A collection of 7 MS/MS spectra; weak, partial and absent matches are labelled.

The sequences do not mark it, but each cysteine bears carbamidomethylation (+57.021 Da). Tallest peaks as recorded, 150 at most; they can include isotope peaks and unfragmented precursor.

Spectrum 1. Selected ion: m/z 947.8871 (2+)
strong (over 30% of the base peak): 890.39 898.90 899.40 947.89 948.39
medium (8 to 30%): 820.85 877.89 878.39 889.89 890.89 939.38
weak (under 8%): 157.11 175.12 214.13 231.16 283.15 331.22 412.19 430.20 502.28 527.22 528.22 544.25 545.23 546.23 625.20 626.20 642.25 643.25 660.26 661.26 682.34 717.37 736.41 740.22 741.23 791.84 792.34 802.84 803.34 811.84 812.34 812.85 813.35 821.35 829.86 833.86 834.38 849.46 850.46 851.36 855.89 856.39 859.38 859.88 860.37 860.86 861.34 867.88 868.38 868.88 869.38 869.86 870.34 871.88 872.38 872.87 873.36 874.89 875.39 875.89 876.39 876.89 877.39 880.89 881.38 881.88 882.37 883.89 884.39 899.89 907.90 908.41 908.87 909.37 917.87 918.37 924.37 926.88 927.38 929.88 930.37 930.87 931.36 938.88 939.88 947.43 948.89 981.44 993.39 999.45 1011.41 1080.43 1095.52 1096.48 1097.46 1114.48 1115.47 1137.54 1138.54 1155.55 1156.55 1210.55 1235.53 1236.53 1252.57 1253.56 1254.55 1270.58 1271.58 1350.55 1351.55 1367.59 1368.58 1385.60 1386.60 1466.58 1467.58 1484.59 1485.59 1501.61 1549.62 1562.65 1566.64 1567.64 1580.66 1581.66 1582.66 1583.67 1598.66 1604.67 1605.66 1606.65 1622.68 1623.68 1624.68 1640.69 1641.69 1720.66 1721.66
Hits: no reliable match

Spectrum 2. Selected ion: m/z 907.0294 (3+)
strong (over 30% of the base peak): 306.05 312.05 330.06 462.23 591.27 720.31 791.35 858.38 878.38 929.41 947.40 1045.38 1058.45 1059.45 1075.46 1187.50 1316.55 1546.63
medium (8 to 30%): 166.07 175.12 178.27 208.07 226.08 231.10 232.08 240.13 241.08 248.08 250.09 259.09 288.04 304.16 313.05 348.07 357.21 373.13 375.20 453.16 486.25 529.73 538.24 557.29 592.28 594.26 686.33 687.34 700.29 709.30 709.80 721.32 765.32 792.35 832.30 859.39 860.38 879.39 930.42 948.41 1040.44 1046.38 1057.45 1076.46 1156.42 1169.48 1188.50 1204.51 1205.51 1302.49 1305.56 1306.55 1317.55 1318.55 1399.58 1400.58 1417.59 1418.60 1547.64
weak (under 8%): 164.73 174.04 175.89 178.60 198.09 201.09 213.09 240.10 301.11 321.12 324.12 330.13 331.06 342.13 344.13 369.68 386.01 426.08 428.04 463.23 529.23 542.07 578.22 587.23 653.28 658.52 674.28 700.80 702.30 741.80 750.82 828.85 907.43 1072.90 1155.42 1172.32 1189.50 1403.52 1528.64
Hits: {"KEVEAEGDAEEETEQS[+79.9663]SAEESAER": 0.85, "KEVEAEGDAEEETEQSS[+79.9663]AEESAER": 0.15}
Positional isomers that this scan does not fully resolve.
Fragment assignments (first sequence): y1 (175.12), y2 (304.16), y3 (375.20), y4 (462.23), y5 (591.27), y6 (720.31), y7 (791.35), y8 (878.38), y9 (1045.38), y10²⁺ (587.23), y11 (1302.49), y12 (1403.52), b3 (357.21), b4 (486.25), b5 (557.29), b6 (686.33), b8 (858.38), b9 (929.41), b10 (1058.45), b10²⁺ (529.73), b11 (1187.50), b11²⁺ (594.26), b12 (1316.55), b13 (1417.59), b13²⁺ (709.30), b14 (1546.63), y6-H2O (702.30), y8-H2O (860.38), y9-H3PO4 (947.40), y10-H3PO4 (1075.46), y10-H2O (1155.42), y10-NH3 (1156.42), y10-H3PO4²⁺ (538.24), y10-H2O²⁺ (578.22), y11-H3PO4 (1204.51), y12-H3PO4 (1305.56), y12-H3PO4²⁺ (653.28), b2-H2O (240.13), b10-H2O (1040.44), b13-H2O (1399.58), b13-H2O²⁺ (700.29), b14-H2O (1528.64), b15-H2O²⁺ (828.85), EA internal (201.09), ET-H2O internal (213.09), ET internal (231.10), EE-H2O internal (241.08), EE internal (259.09), EAE internal (330.13), AEGD internal (373.13), y4+i (463.23), y5+i (592.28), b6+i (687.34), b13-H2O²⁺+i (700.80), b13²⁺+i (709.80), y6+i (721.32), y7+i (792.35), b8+i (859.39), y8+i (879.39), b9+i (930.42), y9-H3PO4+i (948.41), y9+i (1046.38), b10+i (1059.45), y10-H3PO4+i (1076.46), b11+i (1188.50), b11+2i (1189.50), y11-H3PO4+i (1205.51), y12-H3PO4+i (1306.55), b12+i (1317.55), b12+2i (1318.55), b13-H2O+i (1400.58), b13+i (1418.60), b14+i (1547.64)

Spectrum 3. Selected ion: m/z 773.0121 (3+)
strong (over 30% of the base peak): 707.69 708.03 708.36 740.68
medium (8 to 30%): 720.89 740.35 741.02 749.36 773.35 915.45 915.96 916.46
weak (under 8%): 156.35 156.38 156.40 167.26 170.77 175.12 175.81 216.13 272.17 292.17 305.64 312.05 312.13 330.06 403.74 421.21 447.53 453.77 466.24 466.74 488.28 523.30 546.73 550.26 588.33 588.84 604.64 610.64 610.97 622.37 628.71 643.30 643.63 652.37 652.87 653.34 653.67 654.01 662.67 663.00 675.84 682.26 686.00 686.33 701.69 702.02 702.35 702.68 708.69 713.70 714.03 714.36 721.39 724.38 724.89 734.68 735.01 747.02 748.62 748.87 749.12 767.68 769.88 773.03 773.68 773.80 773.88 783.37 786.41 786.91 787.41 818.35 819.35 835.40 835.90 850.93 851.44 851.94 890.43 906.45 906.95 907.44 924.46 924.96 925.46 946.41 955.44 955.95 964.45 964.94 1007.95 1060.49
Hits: {"YKEEMHQS[+79.9663]LSQRVPT[+79.9663]APR": 0.55, "YKEEMHQSLS[+79.9663]QRVPT[+79.9663]APR": 0.40}
Positional isomers that this scan does not fully resolve.
Fragment assignments (first sequence): y1 (175.12), y2 (272.17), b2 (292.17), b3 (421.21), b4 (550.26), b6 (818.35), b7 (946.41), y5-H3PO4 (523.30), y6-H3PO4 (622.37), y8-H3PO4²⁺ (453.77), y13-H3PO4²⁺ (769.88), y14-H3PO4²⁺ (835.40), y16-H3PO4²⁺ (964.45), precursor-H3PO4³⁺ (740.35), precursor-H3PO4³⁺+i (740.68), precursor-H3PO4³⁺+2i (741.02), b6+i (819.35), y14-H3PO4²⁺+i (835.90), y16-H3PO4²⁺+i (964.94)

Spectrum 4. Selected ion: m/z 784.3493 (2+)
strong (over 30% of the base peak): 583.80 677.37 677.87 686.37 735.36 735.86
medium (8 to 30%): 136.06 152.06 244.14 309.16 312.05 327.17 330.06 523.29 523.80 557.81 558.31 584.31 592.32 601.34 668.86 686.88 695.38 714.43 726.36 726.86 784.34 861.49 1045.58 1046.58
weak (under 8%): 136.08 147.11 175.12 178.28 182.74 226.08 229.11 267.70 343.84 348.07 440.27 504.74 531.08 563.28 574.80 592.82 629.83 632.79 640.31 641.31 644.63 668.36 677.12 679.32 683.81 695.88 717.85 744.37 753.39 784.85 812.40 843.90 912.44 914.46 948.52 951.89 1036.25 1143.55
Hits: {"LGSS[+79.9663]PSFLTQKS[+79.9663]R": 0.70, "LGS[+79.9663]SPSFLTQKS[+79.9663]R": 0.20}
Positional isomers that this scan does not fully resolve.
Fragment assignments (first sequence): y1 (175.12), y6 (812.40), y9 (1143.55), y2-H3PO4 (244.14), y5-H3PO4 (601.34), y6-H3PO4 (714.43), y7-H3PO4 (861.49), y8-H3PO4 (948.52), y9-H3PO4 (1045.58), y9-H3PO4²⁺ (523.29), y9-H2O²⁺ (563.28), b4-H3PO4 (327.17), precursor-H3PO4²⁺ (735.36), precursor²⁺ (784.34), y9-H3PO4²⁺+i (523.80), precursor-H3PO4²⁺+i (735.86), precursor²⁺+i (784.85), y9-H3PO4+i (1046.58)

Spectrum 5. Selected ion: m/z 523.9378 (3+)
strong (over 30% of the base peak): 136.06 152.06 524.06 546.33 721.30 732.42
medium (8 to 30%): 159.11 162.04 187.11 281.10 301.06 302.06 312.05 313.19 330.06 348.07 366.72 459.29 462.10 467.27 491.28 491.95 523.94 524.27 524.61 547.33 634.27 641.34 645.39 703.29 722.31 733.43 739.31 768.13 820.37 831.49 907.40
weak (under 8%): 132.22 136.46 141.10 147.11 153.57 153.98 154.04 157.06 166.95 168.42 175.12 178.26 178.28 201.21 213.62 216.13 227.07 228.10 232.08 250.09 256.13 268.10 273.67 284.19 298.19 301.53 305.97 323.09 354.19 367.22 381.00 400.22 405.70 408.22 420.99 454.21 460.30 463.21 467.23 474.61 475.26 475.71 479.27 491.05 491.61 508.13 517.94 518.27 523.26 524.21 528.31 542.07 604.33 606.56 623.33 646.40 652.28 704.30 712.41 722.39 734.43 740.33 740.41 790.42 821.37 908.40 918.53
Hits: {"RQS[+79.9663]ISSVSVSPSKK": 0.98}
Fragment assignments: y1 (147.11), y4 (459.29), y5 (546.33), y5²⁺ (273.67), y6 (645.39), y7 (732.42), y7²⁺ (366.72), y8 (831.49), y9 (918.53), b5 (652.28), b6 (739.31), b8²⁺ (463.21), y5-H2O (528.31), b3-H3PO4 (354.19), b4-H3PO4 (467.27), b5-H2O (634.27), b6-H3PO4 (641.34), b6-H2O (721.30), b7-H3PO4 (740.41), b7-H2O (820.37), b8-H2O (907.40), b8-H2O²⁺ (454.21), precursor-H3PO4³⁺ (491.28), precursor-H2O³⁺ (517.94), precursor³⁺ (523.94), SV-CO internal (159.11), SV internal (187.11), SK internal (216.13), PSK internal (313.19), SPSK internal (400.22), y7²⁺+i (367.22), y4+i (460.30), precursor-H3PO4³⁺+i (491.61), precursor-H3PO4³⁺+2i (491.95), precursor-H2O³⁺+i (518.27), precursor³⁺+i (524.27), precursor³⁺+2i (524.61), y5+i (547.33), y6+i (646.40), b6-H2O+i (722.31), y7+i (733.43), y7+2i (734.43), b6+i (740.33), b7-H2O+i (821.37), b8-H2O+i (908.40)

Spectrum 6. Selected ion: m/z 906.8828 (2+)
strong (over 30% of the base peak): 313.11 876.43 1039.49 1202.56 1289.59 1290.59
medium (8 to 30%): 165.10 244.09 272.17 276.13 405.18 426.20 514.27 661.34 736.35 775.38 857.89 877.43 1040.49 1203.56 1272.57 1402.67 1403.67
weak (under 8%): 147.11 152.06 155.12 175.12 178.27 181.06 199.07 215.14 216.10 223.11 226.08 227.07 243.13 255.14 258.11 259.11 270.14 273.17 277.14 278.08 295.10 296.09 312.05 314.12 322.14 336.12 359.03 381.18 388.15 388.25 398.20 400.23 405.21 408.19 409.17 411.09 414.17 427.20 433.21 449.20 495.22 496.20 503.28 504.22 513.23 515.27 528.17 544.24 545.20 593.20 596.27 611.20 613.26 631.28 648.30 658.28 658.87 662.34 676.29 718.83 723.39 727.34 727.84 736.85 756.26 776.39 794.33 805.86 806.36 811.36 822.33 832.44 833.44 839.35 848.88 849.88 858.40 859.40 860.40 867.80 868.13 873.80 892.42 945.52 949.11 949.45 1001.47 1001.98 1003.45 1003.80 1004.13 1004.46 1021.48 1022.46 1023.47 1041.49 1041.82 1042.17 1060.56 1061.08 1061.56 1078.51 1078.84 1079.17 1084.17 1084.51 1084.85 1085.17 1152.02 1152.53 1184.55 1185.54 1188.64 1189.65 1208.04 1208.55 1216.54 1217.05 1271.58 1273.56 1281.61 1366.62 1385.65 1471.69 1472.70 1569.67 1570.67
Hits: {"NES[+79.9663]ISYYTNFNQPR": 0.99}
Fragment assignments: y1 (175.12), y2 (272.17), y3 (400.23), y4 (514.27), y5 (661.34), y6 (775.38), y7 (876.43), y8 (1039.49), y9 (1202.56), y10 (1289.59), y11 (1402.67), y12 (1569.67), b2 (244.09), b3 (411.09), b5 (611.20), y2-NH3 (255.14), y7-NH3 (859.40), y8-H2O (1021.48), y8-NH3 (1022.46), y9-H2O (1184.55), y9-NH3 (1185.54), y10-H2O (1271.58), y10-NH3 (1272.57), y11-NH3 (1385.65), y12-H3PO4 (1471.69), y12-H3PO4²⁺ (736.35), b2-H2O (226.08), b2-NH3 (227.07), b3-H3PO4 (313.11), b4-H3PO4 (426.20), b5-H3PO4 (513.23), b5-H2O (593.20), b6-H3PO4 (676.29), b6-H2O (756.26), b7-H3PO4 (839.35), a2 (216.10), precursor-H3PO4²⁺ (857.89), SYY internal (414.17), NFNQ internal (504.22), y2+i (273.17), b3-H3PO4+i (314.12), b4-H3PO4+i (427.20), y4+i (515.27), y5+i (662.34), y12-H3PO4²⁺+i (736.85), y6+i (776.39), precursor-H3PO4²⁺+i (858.40), y7-NH3+i (860.40), y7+i (877.43), y8-NH3+i (1023.47), y8+i (1040.49), y8+2i (1041.49), y9+i (1203.56), y10-NH3+i (1273.56), y10+i (1290.59), y11+i (1403.67), y12-H3PO4+i (1472.70), y12+i (1570.67)

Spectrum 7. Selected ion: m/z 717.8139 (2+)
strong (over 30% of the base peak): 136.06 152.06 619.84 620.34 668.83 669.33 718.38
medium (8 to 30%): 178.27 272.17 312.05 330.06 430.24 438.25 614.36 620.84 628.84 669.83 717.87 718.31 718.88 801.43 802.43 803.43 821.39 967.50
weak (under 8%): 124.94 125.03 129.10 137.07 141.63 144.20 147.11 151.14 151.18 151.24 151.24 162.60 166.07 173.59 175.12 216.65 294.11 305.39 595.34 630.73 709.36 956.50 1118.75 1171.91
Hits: no confident match

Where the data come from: The study's record names Saccharomyces cerevisiae and Homo sapiens. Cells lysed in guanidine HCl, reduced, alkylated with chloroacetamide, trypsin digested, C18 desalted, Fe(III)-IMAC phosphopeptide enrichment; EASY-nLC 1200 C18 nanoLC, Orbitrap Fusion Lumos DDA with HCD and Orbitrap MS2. Instrument used: Orbitrap Fusion Lumos.